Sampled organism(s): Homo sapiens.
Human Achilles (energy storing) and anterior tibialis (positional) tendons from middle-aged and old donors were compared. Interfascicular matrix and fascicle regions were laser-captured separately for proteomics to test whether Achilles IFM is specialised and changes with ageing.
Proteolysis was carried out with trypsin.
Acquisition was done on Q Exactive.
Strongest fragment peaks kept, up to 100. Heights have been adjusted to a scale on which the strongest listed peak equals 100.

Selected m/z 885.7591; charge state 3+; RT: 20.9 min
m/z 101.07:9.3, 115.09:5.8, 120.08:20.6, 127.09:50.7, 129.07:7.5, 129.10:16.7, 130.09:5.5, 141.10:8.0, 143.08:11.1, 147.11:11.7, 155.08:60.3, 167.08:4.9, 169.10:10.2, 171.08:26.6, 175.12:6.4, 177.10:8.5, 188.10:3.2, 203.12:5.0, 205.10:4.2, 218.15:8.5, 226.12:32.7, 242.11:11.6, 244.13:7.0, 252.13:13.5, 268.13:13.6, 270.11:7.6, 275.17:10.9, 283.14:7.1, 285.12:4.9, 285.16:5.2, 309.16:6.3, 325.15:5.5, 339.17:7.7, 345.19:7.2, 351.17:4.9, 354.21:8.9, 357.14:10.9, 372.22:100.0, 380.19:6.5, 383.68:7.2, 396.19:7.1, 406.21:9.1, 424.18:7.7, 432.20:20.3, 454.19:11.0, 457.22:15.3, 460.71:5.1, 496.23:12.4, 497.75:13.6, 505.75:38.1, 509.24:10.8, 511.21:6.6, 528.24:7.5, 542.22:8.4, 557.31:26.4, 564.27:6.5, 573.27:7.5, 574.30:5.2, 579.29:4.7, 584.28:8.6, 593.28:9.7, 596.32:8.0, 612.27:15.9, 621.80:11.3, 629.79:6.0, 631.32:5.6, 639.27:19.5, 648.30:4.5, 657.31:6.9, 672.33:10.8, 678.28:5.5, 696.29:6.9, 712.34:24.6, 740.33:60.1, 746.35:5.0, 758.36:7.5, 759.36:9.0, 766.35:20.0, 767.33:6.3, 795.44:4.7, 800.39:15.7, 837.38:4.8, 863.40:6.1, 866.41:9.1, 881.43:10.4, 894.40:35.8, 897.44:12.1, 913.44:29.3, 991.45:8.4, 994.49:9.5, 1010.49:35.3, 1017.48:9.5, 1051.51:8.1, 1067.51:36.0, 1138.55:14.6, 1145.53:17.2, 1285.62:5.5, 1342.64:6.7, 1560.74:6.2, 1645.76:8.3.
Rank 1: GAPGDRGEPGPPGPAGFAGPP[+15.9949]GADGQPGAK 0.75
Neutral mass: 2654.255 Da
Annotation:
* 101.07 = a2
* 120.08 = imm. F
* 127.09 = internal PG-CO
* 129.07 = b2
* 129.10 = y1-H2O
* 130.09 = y1-NH3
* 141.10 = internal AP-CO
* 143.08 = internal P[+15.9949]G-CO
* 147.11 = y1
* 155.08 = internal PG
* 169.10 = internal AP
* 171.08 = internal P[+15.9949]G
* 177.10 = internal GF-CO
* 205.10 = internal GF
* 218.15 = y2
* 226.12 = b3
* 242.11 = internal P[+15.9949]GA
* 252.13 = internal PGP
* 268.13 = internal GPP[+15.9949]
* 270.11 = internal PGD
* 275.17 = y3
* 283.14 = b4
* 309.16 = internal GPPG
* 325.15 = internal GPP[+15.9949]G
* 339.17 = internal AGPP[+15.9949]
* 354.21 = y4-H2O
* 357.14 = internal P[+15.9949]GAD
* 372.22 = y4
* 380.19 = internal PGPAG
* 406.21 = internal PGPPG
* 454.19 = internal PP[+15.9949]GAD
* 457.22 = y10(2+)
* 496.23 = b11(2+)
* 505.75 = y11(2+)
* 511.21 = internal PP[+15.9949]GADG
* 542.22 = internal P[+15.9949]GADGQ
* 557.31 = y6
* 564.27 = b13-H2O(2+)
* 573.27 = b13(2+)
* 593.28 = b7-H2O
* 612.27 = internal PGDRGE
* 621.80 = b14(2+)
* 648.30 = b15-H2O(2+)
* 657.31 = b15(2+)
* 672.33 = y7
* 712.34 = a8
* 740.33 = b8
* 759.36 = b17(2+)
* 800.39 = y9
* 837.38 = b9
* 863.40 = b20-NH3(2+)
* 866.41 = a10
* 881.43 = y20(2+)
* 894.40 = b10
* 913.44 = y10
* 991.45 = b11
* 1010.49 = y11
* 1051.51 = y24(2+)
* 1067.51 = y12
* 1138.55 = y13
* 1145.53 = b13
* 1285.62 = y14
* 1342.64 = y15
* 1645.76 = b19